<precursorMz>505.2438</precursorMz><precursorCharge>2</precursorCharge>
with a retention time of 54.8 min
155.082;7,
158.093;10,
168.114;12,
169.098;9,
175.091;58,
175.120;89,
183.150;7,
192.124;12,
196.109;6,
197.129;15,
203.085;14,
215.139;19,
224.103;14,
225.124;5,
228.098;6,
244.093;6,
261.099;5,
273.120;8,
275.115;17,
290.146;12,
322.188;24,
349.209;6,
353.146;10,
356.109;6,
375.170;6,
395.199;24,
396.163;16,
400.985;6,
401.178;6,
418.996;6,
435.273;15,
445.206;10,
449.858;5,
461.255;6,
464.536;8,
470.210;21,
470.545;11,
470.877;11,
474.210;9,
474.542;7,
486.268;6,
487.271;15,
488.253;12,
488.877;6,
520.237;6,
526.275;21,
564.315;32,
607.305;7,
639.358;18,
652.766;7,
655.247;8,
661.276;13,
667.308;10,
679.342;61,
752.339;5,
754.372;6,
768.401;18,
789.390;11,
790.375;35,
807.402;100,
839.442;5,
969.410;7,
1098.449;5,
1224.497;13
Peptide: AMQDELFR
P(correct): 99%
Elemental formula: C43H68N12O14S
Monoisotopic mass: 1008.4699 Da
Precursor error: +3.1 ppm
Matched intensity: 49%
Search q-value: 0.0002
Protein: NAD(P)-binding domain-containing protein (CHLRE_13g578650v5, A0A2K3D072)
Location: 243-250
Taxon: Chlamydomonas reinhardtii
Order not shown by the fragments: A1-M2
What each peak is: 807.40 = y6, 175.12 = y1, 679.34 = y5, 175.09 = a2, 790.38 = y6-NH3, 564.32 = y4, 395.20 = y6-H2O++, 322.19 = y2, 435.27 = y3, 203.09 = b2, 789.39 = y6-H2O, 158.09 = y1-NH3, 244.09 = int. QD

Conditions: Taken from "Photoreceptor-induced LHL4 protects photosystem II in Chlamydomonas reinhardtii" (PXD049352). The sample was obtained from Chlamydomonas reinhardtii. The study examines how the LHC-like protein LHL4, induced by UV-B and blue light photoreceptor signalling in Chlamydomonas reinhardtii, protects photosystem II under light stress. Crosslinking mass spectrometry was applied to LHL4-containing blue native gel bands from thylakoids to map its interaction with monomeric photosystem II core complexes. The proteins underwent trypsin digestion. What were the spectra measured on? Orbitrap Exploris 480.